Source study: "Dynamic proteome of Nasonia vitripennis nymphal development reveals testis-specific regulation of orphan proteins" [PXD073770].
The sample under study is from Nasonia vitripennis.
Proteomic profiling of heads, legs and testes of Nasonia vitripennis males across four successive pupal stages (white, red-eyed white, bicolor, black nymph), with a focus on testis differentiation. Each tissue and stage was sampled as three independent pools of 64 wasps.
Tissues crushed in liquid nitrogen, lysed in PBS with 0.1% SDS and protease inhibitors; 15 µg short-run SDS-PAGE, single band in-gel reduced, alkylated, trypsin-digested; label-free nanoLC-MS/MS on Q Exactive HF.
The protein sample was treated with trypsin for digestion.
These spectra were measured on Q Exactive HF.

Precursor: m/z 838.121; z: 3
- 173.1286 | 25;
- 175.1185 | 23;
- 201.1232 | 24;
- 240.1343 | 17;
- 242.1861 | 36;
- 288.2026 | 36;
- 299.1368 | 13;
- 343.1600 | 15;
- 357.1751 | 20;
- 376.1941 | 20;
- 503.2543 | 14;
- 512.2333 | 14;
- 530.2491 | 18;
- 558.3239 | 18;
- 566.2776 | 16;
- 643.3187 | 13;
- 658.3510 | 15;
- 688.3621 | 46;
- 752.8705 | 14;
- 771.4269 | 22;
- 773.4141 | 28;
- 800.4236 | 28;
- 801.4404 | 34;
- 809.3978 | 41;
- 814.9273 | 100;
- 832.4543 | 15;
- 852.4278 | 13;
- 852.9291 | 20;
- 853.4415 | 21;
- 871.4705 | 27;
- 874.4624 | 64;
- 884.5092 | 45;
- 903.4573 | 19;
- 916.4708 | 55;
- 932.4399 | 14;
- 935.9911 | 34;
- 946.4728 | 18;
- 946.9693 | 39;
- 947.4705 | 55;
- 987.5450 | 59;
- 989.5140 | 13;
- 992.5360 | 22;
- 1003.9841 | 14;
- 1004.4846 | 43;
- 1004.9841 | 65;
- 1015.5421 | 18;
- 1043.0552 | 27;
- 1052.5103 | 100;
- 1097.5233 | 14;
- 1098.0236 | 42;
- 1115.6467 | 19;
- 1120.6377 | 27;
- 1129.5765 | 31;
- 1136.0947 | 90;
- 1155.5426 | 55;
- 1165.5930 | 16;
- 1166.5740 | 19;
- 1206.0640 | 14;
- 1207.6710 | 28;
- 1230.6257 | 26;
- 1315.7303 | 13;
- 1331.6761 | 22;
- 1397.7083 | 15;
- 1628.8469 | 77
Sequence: LKGETIEIPTDAEKLTNEIEIR
Match probability: 99%
PTMs: none
Elemental formula: C109H186N28O39
Share of listed intensity explained: 41%
Bonds covered: 14 of 21
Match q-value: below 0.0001
Measured neutral mass: 2511.341 Da
Residues the ladder does not order: G3-E4, P9-D11, A12-E13, N17-E20
Explained peaks: 814.9273 y14++, 1136.0947 y20++, 1628.8469 y14+, 874.4624 y7+, 987.5450 y8+, 884.5092 b8+, 288.2026 y2+, 242.1861 b2+, 935.9911 y16++, 773.4141 y6+, 800.4236 y21+++, 871.4705 y15++, 1043.0552 y18++, 175.1185 y1+, 771.4269 b7+, 992.5360 y17++, 357.1751 internal NEI, 1115.6467 y9+, 558.3239 y9++, 1397.7083 b13+, 1315.7303 y11+